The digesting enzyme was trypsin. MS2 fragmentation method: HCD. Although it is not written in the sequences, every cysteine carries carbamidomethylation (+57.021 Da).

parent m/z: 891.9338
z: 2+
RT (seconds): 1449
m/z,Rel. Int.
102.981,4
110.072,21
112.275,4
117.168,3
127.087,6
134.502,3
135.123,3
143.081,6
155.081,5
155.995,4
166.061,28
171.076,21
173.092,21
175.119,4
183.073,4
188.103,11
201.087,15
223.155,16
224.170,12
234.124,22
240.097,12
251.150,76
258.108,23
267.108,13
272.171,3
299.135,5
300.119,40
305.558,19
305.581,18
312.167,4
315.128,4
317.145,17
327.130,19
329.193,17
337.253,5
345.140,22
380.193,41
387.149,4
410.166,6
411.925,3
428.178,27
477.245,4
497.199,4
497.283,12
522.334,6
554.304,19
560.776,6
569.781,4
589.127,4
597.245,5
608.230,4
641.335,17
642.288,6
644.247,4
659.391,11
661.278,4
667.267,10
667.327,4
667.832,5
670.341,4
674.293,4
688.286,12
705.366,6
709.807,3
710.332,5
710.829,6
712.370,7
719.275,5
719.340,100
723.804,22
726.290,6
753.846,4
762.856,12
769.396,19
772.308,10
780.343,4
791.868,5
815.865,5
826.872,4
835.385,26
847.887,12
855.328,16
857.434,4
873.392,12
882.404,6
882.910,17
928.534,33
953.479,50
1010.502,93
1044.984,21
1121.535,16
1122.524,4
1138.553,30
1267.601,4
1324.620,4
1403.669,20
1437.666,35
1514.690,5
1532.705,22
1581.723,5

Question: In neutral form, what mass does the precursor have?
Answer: Take the m/z, subtract 1.00728, multiply what remains by 2, and you get 1781.853 Da.

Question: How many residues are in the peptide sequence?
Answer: 16 residues.

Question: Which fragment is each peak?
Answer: y2 +AK(+6) = 224.170, y3 +L = 337.253, y5 +NA = 522.334, y6 +H = 659.391, y9 +PAT = 928.534, y13 = 1403.669, y14 +E = 1532.705, y15 2+ +H = 835.385, b2 +IH = 251.150, b3 +E = 380.193, b5 +GC = 597.245, b6 +E = 726.290, b7 +E = 855.328, b12 2+ = 688.286, b13 2+ +A = 723.804, b14 2+ +L = 780.343, b15 2+ +A = 815.865, y1-H2O = 135.123, y14-H2O = 1514.690, y15-NH3 2+ = 826.872, a2 = 223.155, Imm-H = 110.072

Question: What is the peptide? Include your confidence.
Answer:
1) IHEGCEEPATHNALAK(+6) - 0.99

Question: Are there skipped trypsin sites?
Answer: No site was missed.

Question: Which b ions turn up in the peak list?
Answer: b2, b3, b5, b6, b7, b12, b13, b14 and b15.

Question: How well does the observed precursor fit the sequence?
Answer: The m/z should be 891.9304 in theory, so the error is +3.8 ppm.

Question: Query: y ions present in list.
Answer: y2, y3, y5, y6, y9, y13, y14 and y15.